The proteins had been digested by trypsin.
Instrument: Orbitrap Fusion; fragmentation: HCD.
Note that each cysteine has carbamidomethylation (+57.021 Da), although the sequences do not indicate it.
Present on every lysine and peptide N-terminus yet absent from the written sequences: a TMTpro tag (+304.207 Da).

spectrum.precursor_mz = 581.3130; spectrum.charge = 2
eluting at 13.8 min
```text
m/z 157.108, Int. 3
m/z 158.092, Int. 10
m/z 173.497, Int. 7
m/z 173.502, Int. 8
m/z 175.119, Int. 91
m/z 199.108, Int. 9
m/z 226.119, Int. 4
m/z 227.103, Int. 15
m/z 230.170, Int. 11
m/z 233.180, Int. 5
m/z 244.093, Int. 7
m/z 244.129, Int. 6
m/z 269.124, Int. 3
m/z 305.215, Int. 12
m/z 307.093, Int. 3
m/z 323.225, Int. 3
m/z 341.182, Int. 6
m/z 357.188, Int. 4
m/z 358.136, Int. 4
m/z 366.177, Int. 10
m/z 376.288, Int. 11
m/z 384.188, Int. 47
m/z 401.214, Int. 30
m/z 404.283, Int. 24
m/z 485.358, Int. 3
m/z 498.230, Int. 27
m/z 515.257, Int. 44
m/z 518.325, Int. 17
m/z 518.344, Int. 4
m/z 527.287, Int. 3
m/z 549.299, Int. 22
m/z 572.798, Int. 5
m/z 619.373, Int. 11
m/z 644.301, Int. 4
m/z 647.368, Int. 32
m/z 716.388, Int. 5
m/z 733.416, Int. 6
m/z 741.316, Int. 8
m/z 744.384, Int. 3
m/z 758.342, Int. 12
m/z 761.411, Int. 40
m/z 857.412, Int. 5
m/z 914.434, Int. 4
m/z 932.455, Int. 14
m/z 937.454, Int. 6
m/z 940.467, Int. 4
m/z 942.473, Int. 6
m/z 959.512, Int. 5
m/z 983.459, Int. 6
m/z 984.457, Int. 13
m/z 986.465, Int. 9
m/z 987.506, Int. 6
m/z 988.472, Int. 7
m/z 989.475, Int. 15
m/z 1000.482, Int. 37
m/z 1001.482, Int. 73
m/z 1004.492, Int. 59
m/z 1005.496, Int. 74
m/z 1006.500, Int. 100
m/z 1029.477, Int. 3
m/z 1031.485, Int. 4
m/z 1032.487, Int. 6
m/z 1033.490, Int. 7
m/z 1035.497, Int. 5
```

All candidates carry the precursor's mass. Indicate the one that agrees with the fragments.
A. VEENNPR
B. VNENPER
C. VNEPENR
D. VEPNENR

B, namely VNENPER. How many b and y ions does each candidate match? 4 for A, 10 for B, 8 for C and 4 for D.

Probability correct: 0.99
Fragment assignments: y1-H2O = 157.108 | y1-NH3 = 158.092 | y1 = 175.119 | int. PE-CO = 199.108 | int. PE = 227.103 | int. NE = 244.093 | whole tag = 305.215 | int. NEN = 358.136 | a1 = 376.288 | y3-NH3 = 384.188 | y3 = 401.214 | b1 = 404.283 | y4-NH3 = 498.230 | y4 = 515.257 | b2 = 518.325 | prec-NH3²⁺ = 572.798 | a3 = 619.373 | y5 = 644.301 | b3 = 647.368 | a4 = 733.416 | y6-NH3 = 741.316 | b4-NH3 = 744.384 | y6 = 758.342 | b4 = 761.411 | a6 = 959.512 | b6 = 987.506